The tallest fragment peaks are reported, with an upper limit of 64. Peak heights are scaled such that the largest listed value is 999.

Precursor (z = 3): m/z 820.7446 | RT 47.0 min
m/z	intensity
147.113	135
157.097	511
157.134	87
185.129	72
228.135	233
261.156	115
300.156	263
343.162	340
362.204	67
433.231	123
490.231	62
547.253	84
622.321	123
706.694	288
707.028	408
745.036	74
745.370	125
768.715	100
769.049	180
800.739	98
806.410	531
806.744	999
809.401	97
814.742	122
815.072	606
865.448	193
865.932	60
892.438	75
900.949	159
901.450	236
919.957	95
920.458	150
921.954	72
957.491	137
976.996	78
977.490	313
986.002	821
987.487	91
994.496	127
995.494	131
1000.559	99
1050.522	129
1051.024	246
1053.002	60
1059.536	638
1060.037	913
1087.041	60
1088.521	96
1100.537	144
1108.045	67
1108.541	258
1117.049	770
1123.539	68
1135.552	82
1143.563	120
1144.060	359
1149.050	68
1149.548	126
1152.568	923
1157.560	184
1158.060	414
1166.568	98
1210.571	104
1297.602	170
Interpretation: (carb)-LADFGLARLYSSEESRPYTNK
Match confidence: 0.90
Molecular formula: C108H166N30O36
Share of listed intensity explained: 82%
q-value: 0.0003
Measured neutral mass: 2459.212 Da
Matched peaks:
y1 +K	147.113
y2 +N	261.156
y3 +T	362.204
y5 +PY	622.321
y7 +SR	865.448
y7^2+	433.231
y8 +E	994.496
y9 +E	1123.539
y10 +S	1210.571
y11 +S	1297.602
y15^2+	900.949
y16^2+ +L	957.491
y17^2+ +G	986.002
y18^2+ +F	1059.536
y18^3+	706.694
y19^2+ +D	1117.049
y19^3+	745.036
y20^2+ +A	1152.568
y20^3+	768.715
b1 +(carb)-L	157.097
b2 +A	228.135
b3 +D	343.162
b4 +F	490.231
b5 +G	547.253
b9	1000.559
b16^2+	919.957
b19^2+ +PYT	1100.537
b20^2+ +N	1157.560
y15-NH3^2+	892.438
y17-H2O^2+	976.996
y17-NH3^2+	977.490
y18-H2O^2+	1050.522
y18-NH3^2+	1051.024
y19-H2O^2+	1108.045
y19-NH3^2+	1108.541
y20-H2O^2+	1143.563
y20-NH3^2+	1144.060
b20-NH3^2+	1149.050
parent-H2O^3+	814.742
parent-NH3^3+	815.072
int. LA-CO	157.134
int. LA	185.129
y18^3+ isotope	707.028
y19^3+ isotope	745.370
y20^3+ isotope	769.049
y15^2+ isotope	901.450
b16^2+ isotope	920.458
y8 isotope	995.494
y18^2+ isotope	1060.037
b20-NH3^2+ isotope	1149.548
b20^2+ isotope	1158.060

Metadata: Species in the dataset: Homo sapiens and Mus musculus. Sample details: genotype: JMJD5 wild type. The proteins underwent trypsin digestion. The spectra come from Orbitrap Fusion Lumos, and fragmentation was by HCD.